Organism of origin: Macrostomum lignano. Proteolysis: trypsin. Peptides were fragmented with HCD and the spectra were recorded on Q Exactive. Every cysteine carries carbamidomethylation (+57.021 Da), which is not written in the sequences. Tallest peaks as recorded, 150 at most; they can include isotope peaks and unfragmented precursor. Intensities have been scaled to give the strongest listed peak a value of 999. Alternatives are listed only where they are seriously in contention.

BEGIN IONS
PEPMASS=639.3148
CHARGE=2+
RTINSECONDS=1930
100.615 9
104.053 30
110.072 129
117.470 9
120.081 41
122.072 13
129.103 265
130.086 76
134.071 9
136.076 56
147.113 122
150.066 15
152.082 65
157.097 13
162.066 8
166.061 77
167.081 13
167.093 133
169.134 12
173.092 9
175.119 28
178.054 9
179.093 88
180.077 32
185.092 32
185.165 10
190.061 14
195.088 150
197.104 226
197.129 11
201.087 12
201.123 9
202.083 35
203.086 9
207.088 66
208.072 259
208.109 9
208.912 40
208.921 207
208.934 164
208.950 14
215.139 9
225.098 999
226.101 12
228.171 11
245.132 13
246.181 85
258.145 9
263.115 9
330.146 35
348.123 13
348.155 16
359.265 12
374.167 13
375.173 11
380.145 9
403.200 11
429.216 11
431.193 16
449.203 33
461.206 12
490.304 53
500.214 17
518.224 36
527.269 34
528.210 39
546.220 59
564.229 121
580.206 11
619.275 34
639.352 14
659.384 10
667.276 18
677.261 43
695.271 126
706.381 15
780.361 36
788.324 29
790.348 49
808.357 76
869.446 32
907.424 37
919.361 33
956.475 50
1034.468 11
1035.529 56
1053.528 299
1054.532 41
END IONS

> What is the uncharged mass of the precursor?
1276.615 Da = 2 × (m/z − 1.00728).

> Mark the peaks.
- y1, 147.113
- y2, 246.181
- y3, 359.265
- y4, 490.304
- y6, 706.381
- y7, 869.446
- y8, 956.475
- y9, 1053.528
- y9^2, 527.269
- b2, 225.098
- b7, 788.324
- b8, 919.361
- y1-H2O, 129.103
- y1-NH3, 130.086
- y2-H2O, 228.171
- b2-H2O, 207.088
- a2, 197.104
- internal PS-CO, 157.097
- internal PS-H2O, 167.081
- internal PS, 185.092
- internal MI, 245.132
- internal PSY-H2O, 330.146
- internal TDM, 348.123
- internal PSY, 348.155
- internal YTD, 380.145
- internal PSYT, 449.203
- internal TDMI, 461.206
- internal PSYTD, 564.229
- internal PSYTDM, 695.271
- M immonium, 104.053
- H immonium, 110.072
- Y immonium, 136.076
- b2 13C, 226.101
- y9 13C, 1054.532

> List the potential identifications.
1) SHPSYTDMIVK - confident, 99%

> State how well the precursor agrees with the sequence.
The theoretical value, m/z 639.3134, yields a relative error of +2.2 ppm.

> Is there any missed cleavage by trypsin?
Count: 0.